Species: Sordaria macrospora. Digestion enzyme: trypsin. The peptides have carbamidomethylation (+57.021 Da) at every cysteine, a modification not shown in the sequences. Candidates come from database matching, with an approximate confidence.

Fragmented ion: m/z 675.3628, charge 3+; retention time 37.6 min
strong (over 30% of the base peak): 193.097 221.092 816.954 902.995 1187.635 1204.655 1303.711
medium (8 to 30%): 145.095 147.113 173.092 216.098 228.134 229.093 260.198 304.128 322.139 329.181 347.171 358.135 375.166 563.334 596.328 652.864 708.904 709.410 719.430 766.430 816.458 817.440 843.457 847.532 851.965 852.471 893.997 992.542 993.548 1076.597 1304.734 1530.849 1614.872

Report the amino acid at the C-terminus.
K (lysine).

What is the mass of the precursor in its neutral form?
It is 2023.067 Da, since (m/z − 1.00728) × 3 gives that value.

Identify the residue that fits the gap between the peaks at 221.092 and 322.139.
The observed gap, 101.047, agrees with the residue mass of threonine (T), 101.048.

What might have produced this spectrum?
GYTATNIVQNDKGVTTTLK, probability 0.99

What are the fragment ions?
y1 at 147.113, y2 at 260.198, y5 at 563.334, y7 at 719.430, y8 at 847.532, y10 at 1076.597, y11 at 1204.655, y12 at 1303.711, y13(2+) at 708.904, y14 at 1530.849, y15(2+) at 816.458, y16(2+) at 851.965, b2 at 221.092, b3 at 322.139, y11-NH3 at 1187.635, y15-NH3 at 1614.872, y16-NH3(2+) at 843.457, y17-NH3(2+) at 893.997, b3-H2O at 304.128, b4-H2O at 375.166, a2 at 193.097, internal-TA at 173.092, internal-TN at 216.098, internal-NI at 228.134, internal-TNI at 329.181, internal-QND at 358.135

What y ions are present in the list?
y1, y2, y5, y7, y8, y10, y11, y12, y13, y14, y15 and y16.

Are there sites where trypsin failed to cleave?
The chain stayed uncut after K12, which makes 1.

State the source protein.
FAD-binding domain-containing protein (SMACR_02762, A0A8S8ZFP4), residues 128 to 146.

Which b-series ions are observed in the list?
b2 and b3.